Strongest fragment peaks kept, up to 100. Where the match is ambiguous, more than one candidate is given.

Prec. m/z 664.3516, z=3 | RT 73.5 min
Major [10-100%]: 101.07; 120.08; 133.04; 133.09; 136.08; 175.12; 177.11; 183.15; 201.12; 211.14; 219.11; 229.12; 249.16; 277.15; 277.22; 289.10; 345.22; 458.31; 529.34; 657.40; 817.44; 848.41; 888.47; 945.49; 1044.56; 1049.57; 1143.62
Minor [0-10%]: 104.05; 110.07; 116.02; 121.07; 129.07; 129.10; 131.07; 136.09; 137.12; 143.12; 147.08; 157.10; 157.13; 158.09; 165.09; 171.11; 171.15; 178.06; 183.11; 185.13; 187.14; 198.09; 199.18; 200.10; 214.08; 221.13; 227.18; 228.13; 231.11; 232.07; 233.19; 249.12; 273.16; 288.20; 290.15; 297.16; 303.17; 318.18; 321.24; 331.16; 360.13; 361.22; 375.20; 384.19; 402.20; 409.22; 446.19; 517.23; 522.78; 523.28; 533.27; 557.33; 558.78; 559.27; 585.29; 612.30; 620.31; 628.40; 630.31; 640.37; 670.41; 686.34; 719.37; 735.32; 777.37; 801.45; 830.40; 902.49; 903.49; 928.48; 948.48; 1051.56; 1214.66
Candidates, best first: {"LDSSGVAFAVVGAC(cam)QALGLR": "99%"}
PTMs: carbamidomethylation on C14
Calculated mass: 1990.0306 Da
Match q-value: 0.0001
Species: Homo sapiens
Observed mass: 1990.033 Da
Peak identities:
175.12,y1
288.20,y2
345.22,y3
458.31,y4
529.34,y5
657.40,y6
817.44,y7
409.22,y7++
888.47,y8
945.49,y9
1044.56,y10
522.78,y10++
1143.62,y11
1214.66,y12
229.12,b2
559.27,b6
630.31,b7
777.37,b8
848.41,b9
158.09,y1-NH3
640.37,y6-NH3
928.48,y9-NH3
612.30,b7-H2O
830.40,b9-H2O
201.12,a2
129.07,internal-GA
129.10,internal-GV-CO
143.12,internal-VA-CO
157.10,internal-GV
157.13,internal-AL-CO
171.11,internal-VA
185.13,internal-AL
200.10,internal-QA
219.11,internal-AF
228.13,internal-GVA
232.07,internal-AC(cam)
289.10,internal-C(cam)Q
290.15,internal-AFA
318.18,internal-VAF
331.16,internal-SSGV
360.13,internal-AC(cam)Q
375.20,internal-GVAF
101.07,immonium Q
120.08,immonium F
133.04,immonium C(cam)

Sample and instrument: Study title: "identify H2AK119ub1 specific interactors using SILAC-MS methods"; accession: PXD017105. The analysed material came from Homo sapiens. The study seeks nuclear proteins that bind specifically to nucleosomes carrying H2A lysine 119 monoubiquitination. Immobilised unmodified H2A or H2AK119ub1 mononucleosomes were incubated with SILAC light or heavy 293T nuclear extracts, and the pull-downs were combined and analysed in forward and label-swapped reverse experiments, each in duplicate. Experimental condition: strain: HEK293T; material: nuclear extract pull-down; extract: mononucleosome pull-down, in-gel digest; bait: H2AK119ub1 mononucleosome and unmodified H2A mononucleosome mixed. Digested with trypsin. Fragmentation by HCD; spectra measured on Q Exactive.